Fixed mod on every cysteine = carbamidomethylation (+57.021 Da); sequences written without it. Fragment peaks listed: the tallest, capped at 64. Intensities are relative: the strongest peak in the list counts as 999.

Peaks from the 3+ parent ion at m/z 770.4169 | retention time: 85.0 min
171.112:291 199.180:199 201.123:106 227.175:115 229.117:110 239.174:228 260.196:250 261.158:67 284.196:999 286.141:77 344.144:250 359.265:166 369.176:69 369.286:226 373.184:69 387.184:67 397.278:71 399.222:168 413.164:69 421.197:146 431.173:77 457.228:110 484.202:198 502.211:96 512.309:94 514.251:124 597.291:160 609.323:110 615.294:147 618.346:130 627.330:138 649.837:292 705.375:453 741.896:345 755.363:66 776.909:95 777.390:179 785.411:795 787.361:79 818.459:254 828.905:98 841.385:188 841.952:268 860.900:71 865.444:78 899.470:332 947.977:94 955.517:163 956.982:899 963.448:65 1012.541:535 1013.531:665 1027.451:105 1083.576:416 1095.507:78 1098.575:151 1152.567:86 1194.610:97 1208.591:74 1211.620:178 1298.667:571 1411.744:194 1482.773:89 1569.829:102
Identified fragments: 171.112: b2+; 199.180: int LL-CO; 201.123: int LS; 227.175: int LL; 229.117: int LD; 260.196: y2+; 284.196: b3+; 344.144: int LDD; 359.265: y3+; 369.286: a4+; 387.184: int DLSA; 397.278: b4+; 399.222: int GLLD; 431.173: int DDLS; 457.228: int LLDD; 512.309: b5+; 609.323: b6-H2O+; 618.346: y6+; 627.330: b6+; 649.837: y13++; 705.375: y7+; 741.896: y15++; 785.411: y16++; 818.459: y8+; 841.952: y17++; 899.470: y18++; 947.977: y19-H2O++; 955.517: y9+; 956.982: y19++; 1012.541: y10+; 1013.531: y20++; 1083.576: y11+; 1098.575: y22++; 1194.610: y12-NH3+; 1298.667: y13+; 1411.744: y14+; 1482.773: y15+; 1569.829: y16+
Potential peptides:
  LGLLDDLSALSQAGHISSGDVLK 0.99
Mods: none | Calculated mass: 2308.2274 Da | Matched intensity: 78% | Bonds covered: 18 of 22 | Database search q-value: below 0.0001 | Neutral mass: 2308.229 Da | Residues whose order the peaks leave open: S11-Q12, S18-D20, L22-K23

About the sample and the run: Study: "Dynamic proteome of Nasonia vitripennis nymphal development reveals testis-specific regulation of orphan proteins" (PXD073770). Sample source (organism): Nasonia vitripennis. Proteins were digested with trypsin. Data were collected on Q Exactive HF.